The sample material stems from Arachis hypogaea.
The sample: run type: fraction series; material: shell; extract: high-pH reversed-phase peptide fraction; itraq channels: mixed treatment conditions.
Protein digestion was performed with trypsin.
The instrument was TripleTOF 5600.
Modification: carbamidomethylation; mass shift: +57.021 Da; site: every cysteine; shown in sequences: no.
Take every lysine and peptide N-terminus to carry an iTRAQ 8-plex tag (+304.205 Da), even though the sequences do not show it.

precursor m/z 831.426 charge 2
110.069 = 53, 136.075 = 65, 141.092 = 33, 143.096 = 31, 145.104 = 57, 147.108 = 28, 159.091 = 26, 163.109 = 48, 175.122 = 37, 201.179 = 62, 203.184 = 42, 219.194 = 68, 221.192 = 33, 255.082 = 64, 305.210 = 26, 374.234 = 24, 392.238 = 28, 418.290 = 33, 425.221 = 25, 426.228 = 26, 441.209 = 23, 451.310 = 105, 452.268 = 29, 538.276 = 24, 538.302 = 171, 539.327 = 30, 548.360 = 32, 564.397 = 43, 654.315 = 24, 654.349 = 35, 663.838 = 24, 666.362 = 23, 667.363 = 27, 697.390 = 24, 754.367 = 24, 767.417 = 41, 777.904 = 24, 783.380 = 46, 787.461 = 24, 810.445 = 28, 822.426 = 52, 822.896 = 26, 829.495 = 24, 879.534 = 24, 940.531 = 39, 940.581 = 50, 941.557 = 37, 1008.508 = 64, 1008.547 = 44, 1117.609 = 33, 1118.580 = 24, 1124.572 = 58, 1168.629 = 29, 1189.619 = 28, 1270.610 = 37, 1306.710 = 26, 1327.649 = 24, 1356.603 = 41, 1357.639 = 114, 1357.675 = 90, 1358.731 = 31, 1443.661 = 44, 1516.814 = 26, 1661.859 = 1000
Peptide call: SFDELLDLSYR
Reliability: secure, 99%
Mods: only the fixed ones
Molecular formula: C68[13C]7H116N17[15N]O24
Calculated monoisotopic mass: 1660.8615 Da
Bond coverage: 7 of 10
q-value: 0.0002
Measured neutral mass: 1660.837 Da
What each peak is:
110.069 = 53 ?, 136.075 = 65 imm(Y), 141.092 = 33 ?, 143.096 = 31 ?, 145.104 = 57 ?, 147.108 = 28 ?, 159.091 = 26 ?, 163.109 = 48 ?, 175.122 = 37 y1, 201.179 = 62 ?, 203.184 = 42 ?, 219.194 = 68 ?, 221.192 = 33 ?, 255.082 = 64 ?, 305.210 = 26 ?, 374.234 = 24 ?, 392.238 = 28 b1, 418.290 = 33 ?, 425.221 = 25 y3, 426.228 = 26 ?, 441.209 = 23 ?, 451.310 = 105 ?, 452.268 = 29 ?, 538.276 = 24 ?, 538.302 = 171 y4, 539.327 = 30 b2, 548.360 = 32 ?, 564.397 = 43 ?, 654.315 = 24 ?, 654.349 = 35 b3, 663.838 = 24 ?, 666.362 = 23 ?, 667.363 = 27 ?, 697.390 = 24 ?, 754.367 = 24 ?, 767.417 = 41 ?, 777.904 = 24 ?, 783.380 = 46 b4, 787.461 = 24 ?, 810.445 = 28 ?, 822.426 = 52 p-H2O++, 822.896 = 26 ?, 829.495 = 24 ?, 879.534 = 24 ?, 940.531 = 39 ?, 940.581 = 50 ?, 941.557 = 37 ?, 1008.508 = 64 ?, 1008.547 = 44 y8, 1117.609 = 33 ?, 1118.580 = 24 ?, 1124.572 = 58 b7, 1168.629 = 29 ?, 1189.619 = 28 ?, 1270.610 = 37 y10, 1306.710 = 26 b9-H2O, 1327.649 = 24 ?, 1356.603 = 41 ?, 1357.639 = 114 ?, 1357.675 = 90 ?, 1358.731 = 31 ?, 1443.661 = 44 ?, 1516.814 = 26 ?, 1661.859 = 1000 ?